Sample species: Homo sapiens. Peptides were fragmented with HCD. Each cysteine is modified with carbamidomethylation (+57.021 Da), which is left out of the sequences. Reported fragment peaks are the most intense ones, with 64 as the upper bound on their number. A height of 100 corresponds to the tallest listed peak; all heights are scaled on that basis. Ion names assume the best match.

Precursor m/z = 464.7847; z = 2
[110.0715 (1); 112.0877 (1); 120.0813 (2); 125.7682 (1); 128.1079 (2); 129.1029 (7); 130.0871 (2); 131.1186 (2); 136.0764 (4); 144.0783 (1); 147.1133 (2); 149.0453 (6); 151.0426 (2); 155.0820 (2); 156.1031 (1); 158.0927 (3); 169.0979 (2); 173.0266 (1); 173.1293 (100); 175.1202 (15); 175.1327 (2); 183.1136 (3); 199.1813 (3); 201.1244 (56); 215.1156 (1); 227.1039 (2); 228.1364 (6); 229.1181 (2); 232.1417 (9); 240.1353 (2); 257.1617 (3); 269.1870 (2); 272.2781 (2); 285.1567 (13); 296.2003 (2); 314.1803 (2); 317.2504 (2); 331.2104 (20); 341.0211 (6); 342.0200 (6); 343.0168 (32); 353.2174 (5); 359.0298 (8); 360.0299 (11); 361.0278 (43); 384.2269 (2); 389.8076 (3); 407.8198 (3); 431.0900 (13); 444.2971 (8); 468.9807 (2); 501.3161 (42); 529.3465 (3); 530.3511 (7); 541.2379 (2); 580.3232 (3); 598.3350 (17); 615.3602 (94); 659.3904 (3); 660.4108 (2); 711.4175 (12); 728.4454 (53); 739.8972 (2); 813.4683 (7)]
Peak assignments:
m/z 175.1202: y_1 +R
m/z 232.1417: y_2 +G
m/z 331.2104: y_3 +V
m/z 444.2971: y_4 +L
m/z 501.3161: y_5 +G
m/z 615.3602: y_6 +N
m/z 728.4454: y_7 +I
m/z 201.1244: b_2 +SL
m/z 158.0927: y_1-17
m/z 215.1156: y_2-17
m/z 314.1803: y_3-17
m/z 598.3350: y_6-17
m/z 711.4175: y_7-17
m/z 183.1136: b_2-18
m/z 296.2003: b_3-18
m/z 173.1293: a_2
m/z 228.1364: IN internal
m/z 285.1567: ING internal
m/z 384.2269: NGLV internal
m/z 112.0877: Imm-R-17
Match: SLINGLVGR 0.99
Modified residues: none
Molecular formula: C40H73N13O12
Calculated monoisotopic mass: 927.5502 Da
Cleavages seen: 7 of 8
Neutral mass: 927.555 Da